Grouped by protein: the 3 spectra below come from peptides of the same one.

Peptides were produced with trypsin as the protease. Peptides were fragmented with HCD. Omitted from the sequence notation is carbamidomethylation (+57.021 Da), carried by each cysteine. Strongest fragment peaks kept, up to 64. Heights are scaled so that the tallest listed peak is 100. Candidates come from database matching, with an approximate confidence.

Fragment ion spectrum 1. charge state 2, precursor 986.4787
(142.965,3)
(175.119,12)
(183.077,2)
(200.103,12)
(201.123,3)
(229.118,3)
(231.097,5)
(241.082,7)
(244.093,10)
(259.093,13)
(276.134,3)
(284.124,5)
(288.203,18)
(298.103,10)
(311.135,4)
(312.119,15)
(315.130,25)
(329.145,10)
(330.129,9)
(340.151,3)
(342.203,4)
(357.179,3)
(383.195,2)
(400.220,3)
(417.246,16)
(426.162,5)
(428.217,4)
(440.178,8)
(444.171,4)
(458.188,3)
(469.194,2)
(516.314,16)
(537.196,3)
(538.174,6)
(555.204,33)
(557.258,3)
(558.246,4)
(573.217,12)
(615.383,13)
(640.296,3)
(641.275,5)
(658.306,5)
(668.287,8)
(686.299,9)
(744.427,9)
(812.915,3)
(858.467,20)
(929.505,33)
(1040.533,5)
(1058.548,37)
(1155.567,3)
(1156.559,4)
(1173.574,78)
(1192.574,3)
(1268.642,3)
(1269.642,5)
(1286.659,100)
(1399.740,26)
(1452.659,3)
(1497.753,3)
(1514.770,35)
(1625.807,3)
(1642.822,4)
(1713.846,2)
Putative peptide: EEAQDILDEANEVVELR (confidence 99%)
Fragment annotation:
175.119 y1
288.203 y2
417.246 y3
516.314 y4
615.383 y5
744.427 y6
858.467 y7
929.505 y8
1058.548 y9
1173.574 y10
1286.659 y11
1399.740 y12
1514.770 y13
1642.822 y14
259.093 b2
330.129 b3
458.188 b4
573.217 b5
686.299 b6
400.220 y3-NH3
1040.533 y9-H2O
1155.567 y10-H2O
1268.642 y11-H2O
1269.642 y11-NH3
1497.753 y13-NH3
1625.807 y14-NH3
812.915 y14-H2O^2+
241.082 b2-H2O
312.119 b3-H2O
440.178 b4-H2O
555.204 b5-H2O
668.287 b6-H2O
231.097 a2
658.306 a6
200.103 internal AQ
201.123 internal DI-CO
229.118 internal DI
244.093 internal QD
311.135 internal EAQ-H2O
315.130 internal AQD
329.145 internal EAQ
342.203 internal DIL
357.179 internal QDI
428.217 internal AQDI
444.171 internal EAQD

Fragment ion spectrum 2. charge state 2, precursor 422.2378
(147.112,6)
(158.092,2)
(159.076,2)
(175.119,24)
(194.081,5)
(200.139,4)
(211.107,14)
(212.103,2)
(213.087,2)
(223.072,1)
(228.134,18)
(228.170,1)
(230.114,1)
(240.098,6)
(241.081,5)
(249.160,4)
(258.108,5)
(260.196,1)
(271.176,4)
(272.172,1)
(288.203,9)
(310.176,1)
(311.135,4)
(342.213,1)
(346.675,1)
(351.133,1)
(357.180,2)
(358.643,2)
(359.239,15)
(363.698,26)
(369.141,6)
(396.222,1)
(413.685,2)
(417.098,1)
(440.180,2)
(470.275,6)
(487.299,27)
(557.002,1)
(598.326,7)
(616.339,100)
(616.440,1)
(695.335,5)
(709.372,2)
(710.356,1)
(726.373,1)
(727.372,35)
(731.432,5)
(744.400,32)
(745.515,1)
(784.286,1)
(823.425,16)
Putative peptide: VQEQALR (confidence 99%)
Fragment annotation:
175.119 y1
288.203 y2
359.239 y3
487.299 y4
616.339 y5
744.400 y6
228.134 b2
357.180 b3
158.092 y1-NH3
271.176 y2-NH3
342.213 y3-NH3
470.275 y4-NH3
598.326 y5-H2O
727.372 y6-NH3
363.698 y6-H2O^2+
211.107 b2-NH3
200.139 a2
230.114 internal QE-CO
240.098 internal QE-H2O
258.108 internal QE

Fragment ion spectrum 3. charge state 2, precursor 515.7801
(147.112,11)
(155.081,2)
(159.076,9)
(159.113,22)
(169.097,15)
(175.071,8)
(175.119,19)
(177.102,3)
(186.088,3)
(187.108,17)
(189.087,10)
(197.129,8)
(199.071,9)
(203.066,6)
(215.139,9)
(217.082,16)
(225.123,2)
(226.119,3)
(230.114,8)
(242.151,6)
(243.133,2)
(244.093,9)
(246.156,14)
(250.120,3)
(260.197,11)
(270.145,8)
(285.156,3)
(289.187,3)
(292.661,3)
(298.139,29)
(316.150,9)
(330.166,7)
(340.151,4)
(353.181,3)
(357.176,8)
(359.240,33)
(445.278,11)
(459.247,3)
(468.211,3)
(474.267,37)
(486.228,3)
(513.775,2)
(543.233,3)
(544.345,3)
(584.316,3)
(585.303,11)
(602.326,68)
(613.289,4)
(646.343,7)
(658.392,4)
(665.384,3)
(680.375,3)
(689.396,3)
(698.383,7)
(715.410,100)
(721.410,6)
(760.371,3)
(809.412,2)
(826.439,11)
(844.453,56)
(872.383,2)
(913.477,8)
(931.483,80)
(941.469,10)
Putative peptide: VSELQDIAR (confidence 99%)
Fragment annotation:
175.119 y1
246.156 y2
359.240 y3
474.267 y4
602.326 y5
715.410 y6
844.453 y7
931.483 y8
187.108 b2
316.150 b3
584.316 y5-H2O
585.303 y5-NH3
292.661 y5-H2O^2+
698.383 y6-NH3
826.439 y7-H2O
913.477 y8-H2O
169.097 b2-H2O
298.139 b3-H2O
159.113 a2
189.087 internal SE-CO
199.071 internal SE-H2O
215.139 internal EL-CO
217.082 internal SE
225.123 internal EL-H2O
242.151 internal LQ
243.133 internal EL
244.093 internal QD
330.166 internal SEL
357.176 internal LQD

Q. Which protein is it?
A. Ribonuclease Y 2 (rny2, Q6ML54, Bdellovibrio bacteriovorus).

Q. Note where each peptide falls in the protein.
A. EEAQDILDEANEVVELR (36-52), VQEQALR (116-122), VSELQDIAR (448-456).

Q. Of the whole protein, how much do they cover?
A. Together they cover 33 out of 527 residues (6%).